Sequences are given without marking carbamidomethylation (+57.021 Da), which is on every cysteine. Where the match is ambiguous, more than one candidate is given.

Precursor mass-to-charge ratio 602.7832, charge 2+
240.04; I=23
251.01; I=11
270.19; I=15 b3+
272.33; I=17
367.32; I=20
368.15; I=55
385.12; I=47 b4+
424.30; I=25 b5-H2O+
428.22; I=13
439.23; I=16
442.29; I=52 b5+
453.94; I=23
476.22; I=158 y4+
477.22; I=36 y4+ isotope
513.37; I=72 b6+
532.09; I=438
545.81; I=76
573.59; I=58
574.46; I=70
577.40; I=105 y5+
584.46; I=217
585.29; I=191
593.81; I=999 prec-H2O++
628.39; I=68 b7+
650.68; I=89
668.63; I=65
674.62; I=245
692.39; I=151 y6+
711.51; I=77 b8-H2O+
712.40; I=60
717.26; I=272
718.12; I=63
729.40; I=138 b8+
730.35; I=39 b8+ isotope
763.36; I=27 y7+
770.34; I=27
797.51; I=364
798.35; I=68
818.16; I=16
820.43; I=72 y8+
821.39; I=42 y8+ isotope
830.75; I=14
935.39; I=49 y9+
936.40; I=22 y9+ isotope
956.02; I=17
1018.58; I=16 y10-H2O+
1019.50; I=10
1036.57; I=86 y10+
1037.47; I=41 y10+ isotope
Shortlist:
1) (+26)-AATDGADTPFGR | 85%
Mods: an acetaldehyde adduct on the N-terminus
Calculated mass: 1203.5520 Da
Share of listed intensity explained: 48%
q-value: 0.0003
Observed mass: 1203.552 Da
Residues the ladder does not order: A1-A2, P9-R12

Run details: The sample is from Homo sapiens. Experimental condition: strain: MCF-7; material: cells; extract: immunoprecipitate, in-gel trypsin digest. Proteins were cut into peptides with trypsin. Fragment tolerance: 0.5 m/z.